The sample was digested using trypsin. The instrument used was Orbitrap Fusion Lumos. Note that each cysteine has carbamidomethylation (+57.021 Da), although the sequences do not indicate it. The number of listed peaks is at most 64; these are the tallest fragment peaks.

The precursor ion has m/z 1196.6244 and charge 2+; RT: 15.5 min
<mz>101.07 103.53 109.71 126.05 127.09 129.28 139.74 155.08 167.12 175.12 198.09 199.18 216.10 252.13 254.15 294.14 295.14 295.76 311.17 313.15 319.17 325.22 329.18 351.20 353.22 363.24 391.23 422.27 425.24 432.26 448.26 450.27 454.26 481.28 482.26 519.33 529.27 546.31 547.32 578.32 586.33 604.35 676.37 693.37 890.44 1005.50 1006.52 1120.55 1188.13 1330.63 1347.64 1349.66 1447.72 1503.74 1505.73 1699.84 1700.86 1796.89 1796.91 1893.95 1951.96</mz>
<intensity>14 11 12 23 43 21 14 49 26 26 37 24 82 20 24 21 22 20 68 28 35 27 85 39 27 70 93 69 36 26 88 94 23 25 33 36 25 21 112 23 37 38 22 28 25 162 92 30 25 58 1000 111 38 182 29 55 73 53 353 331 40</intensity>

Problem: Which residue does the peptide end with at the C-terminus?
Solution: Arginine, R.

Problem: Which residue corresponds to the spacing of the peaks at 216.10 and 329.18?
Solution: Measured gap 113.08 versus residue mass 113.08: a match to leucine or isoleucine (L/I).

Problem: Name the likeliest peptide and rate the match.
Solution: QSLLGPPPVGVPMNPSQFNLSGR
Conf.: almost certain

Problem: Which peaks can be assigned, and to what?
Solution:
1347.64: y12
1796.91: y17
1893.95: y18
1503.74: y14
1005.50: y9
547.32: int PPPVGV
450.27: int PPVGV
391.23: int PPPV
448.26: int PPPVG
329.18: b3
216.10: b2
311.17: b3-H2O
1330.63: y12-NH3
1699.84: y16
155.08: int GP
127.09: int GP-CO
351.20: int PPVG
198.09: b2-H2O
425.24: b4-NH3
319.17: y3
482.26: b5-NH3
693.37: y6
313.15: int PSQ
353.22: int PVGV
432.26: y4
175.12: y1
481.28: b5-H2O
529.27: y5-NH3
1188.13: p-NH3 2+
890.44: y8-H2O
254.15: int PVG
676.37: b7-NH3
295.14: int PSQ-H2O
546.31: y5
252.13: int GPP
101.07: a1

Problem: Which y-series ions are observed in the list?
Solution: y1, y3, y4, y5, y6, y9, y12, y14, y16, y17 and y18.